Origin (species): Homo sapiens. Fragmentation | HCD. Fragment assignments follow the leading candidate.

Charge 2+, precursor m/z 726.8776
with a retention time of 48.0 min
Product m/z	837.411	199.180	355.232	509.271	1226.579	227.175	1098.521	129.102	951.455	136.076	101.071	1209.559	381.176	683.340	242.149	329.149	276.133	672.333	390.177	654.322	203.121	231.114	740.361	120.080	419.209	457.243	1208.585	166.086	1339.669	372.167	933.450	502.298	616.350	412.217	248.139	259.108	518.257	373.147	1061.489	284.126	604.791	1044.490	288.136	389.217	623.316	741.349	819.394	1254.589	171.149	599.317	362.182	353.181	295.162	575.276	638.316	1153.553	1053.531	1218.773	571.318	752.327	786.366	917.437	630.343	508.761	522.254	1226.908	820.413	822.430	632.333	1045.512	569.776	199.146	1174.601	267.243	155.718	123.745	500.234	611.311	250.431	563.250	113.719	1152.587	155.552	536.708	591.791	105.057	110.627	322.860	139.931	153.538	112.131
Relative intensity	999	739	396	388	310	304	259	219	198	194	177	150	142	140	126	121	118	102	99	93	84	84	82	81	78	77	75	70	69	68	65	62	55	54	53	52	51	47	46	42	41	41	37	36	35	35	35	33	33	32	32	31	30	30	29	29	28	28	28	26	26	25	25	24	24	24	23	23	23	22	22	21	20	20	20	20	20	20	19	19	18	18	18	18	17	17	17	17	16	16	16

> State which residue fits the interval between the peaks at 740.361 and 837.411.
With a residue mass of 97.053, proline (P) matches the gap of 97.050.

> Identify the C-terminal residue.
Phenylalanine, i.e. F.

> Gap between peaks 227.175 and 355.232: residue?
The residue matching the gap of 128.057 is glutamine (Q), residue mass 128.059.

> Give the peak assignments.
y1 +F 166.086
y2 +Y 329.149
y3 +K 457.243
y5 +PE 683.340
y6 +G 740.361
y7 +P 837.411
y7^2 419.209
y8 +N 951.455
y9 +F 1098.521
y10 +Q 1226.579
y11 +I 1339.669
b2 +II 227.175
b3 +Q 355.232
b4 +F 502.298
y7-H2O 819.394
y8-H2O 933.450
y10-NH3 1209.559
y10-H2O^2 604.791
b5-NH3 599.317
a2 199.180
int(IQ) 242.149
int(QF-CO) 248.139
int(QF) 276.133
int(PGPE) 381.176
int(IQF) 389.217
int(QFN) 390.177
int(GPEK) 412.217
int(PGPEK) 509.271
int(PEKY) 518.257
int(PGPEKY) 672.333
Q immonium 101.071
F immonium 120.080
Y immonium 136.076

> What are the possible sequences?
1. IIQFNPGPEKYF [very strong]

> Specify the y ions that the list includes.
y1, y2, y3, y5, y6, y7, y8, y9, y10 and y11.